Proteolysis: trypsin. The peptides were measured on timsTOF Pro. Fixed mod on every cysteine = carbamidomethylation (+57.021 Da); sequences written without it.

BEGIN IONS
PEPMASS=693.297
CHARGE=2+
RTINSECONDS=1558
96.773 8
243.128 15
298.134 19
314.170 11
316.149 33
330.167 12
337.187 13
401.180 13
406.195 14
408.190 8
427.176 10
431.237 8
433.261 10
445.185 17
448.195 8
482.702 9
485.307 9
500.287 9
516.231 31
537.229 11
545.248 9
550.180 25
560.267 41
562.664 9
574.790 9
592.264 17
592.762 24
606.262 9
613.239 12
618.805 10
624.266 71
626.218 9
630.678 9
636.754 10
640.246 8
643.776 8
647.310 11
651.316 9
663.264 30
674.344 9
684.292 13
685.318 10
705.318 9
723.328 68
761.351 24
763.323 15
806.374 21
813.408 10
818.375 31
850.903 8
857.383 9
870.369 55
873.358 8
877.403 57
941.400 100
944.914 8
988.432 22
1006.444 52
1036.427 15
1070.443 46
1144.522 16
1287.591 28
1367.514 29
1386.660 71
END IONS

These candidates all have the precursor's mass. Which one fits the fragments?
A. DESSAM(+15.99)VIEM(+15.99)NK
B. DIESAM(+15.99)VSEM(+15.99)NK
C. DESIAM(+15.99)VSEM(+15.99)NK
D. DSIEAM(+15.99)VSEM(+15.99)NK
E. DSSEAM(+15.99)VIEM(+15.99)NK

The answer is D.

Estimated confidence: high, 99%
Identified fragments: 298.134 -> b3-H2O | 314.170 -> int. IEA | 316.149 -> b3 | 408.190 -> y3 | 427.176 -> b4-H2O | 445.185 -> b4 | 516.231 -> b5 | 537.229 -> y4 | 560.267 -> y5-CH4SO | 592.264 -> y10++ | 592.762 -> y10++ isotope | 606.262 -> y5-H2O | 624.266 -> y5 | 663.264 -> b6 | 684.292 -> precursor-H2O++ | 705.318 -> y6-H2O | 723.328 -> y6 | 870.369 -> y7 | 877.403 -> y8-CH4SO | 941.400 -> y8 | 1006.444 -> y9-CH4SO | 1070.443 -> y9